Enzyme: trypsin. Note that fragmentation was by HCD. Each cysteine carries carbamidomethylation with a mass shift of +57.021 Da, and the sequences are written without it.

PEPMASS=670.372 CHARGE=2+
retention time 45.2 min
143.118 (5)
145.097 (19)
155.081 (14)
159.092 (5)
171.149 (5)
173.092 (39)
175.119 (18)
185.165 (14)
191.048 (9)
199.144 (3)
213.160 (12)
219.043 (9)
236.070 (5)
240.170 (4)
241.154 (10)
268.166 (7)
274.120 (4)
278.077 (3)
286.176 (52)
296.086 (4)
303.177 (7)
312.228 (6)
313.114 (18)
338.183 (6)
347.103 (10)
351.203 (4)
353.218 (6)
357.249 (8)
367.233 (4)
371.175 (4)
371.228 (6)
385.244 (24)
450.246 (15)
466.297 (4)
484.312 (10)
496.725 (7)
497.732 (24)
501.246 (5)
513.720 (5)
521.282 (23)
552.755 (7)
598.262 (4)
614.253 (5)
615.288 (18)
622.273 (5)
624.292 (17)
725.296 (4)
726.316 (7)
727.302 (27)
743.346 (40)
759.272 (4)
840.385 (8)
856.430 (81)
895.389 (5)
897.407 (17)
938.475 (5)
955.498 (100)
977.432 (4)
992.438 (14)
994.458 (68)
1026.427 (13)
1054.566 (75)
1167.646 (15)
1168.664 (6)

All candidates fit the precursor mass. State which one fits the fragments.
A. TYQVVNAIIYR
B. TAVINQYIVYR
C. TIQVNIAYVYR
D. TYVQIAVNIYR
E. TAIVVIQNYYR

Answer: E
Totals of matched b and y ions: 2 for A, 6 for B, 2 for C, 2 for D and 13 for E.

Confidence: almost certain
Peak labels: 175.119 -> y1, 338.183 -> y2, 501.246 -> y3, 615.288 -> y4, 743.346 -> y5, 856.430 -> y6, 955.498 -> y7, 1054.566 -> y8, 1167.646 -> y9, 173.092 -> b2, 286.176 -> b3, 385.244 -> b4, 484.312 -> b5, 598.262 -> y4-NH3, 726.316 -> y5-NH3, 938.475 -> y7-NH3, 155.081 -> b2-H2O, 268.166 -> b3-H2O, 367.233 -> b4-H2O, 466.297 -> b5-H2O, 145.097 -> a2, 357.249 -> a4, 171.149 -> int VV-CO, 185.165 -> int IV-CO, 199.144 -> int VV, 213.160 -> int IV, 312.228 -> int IVV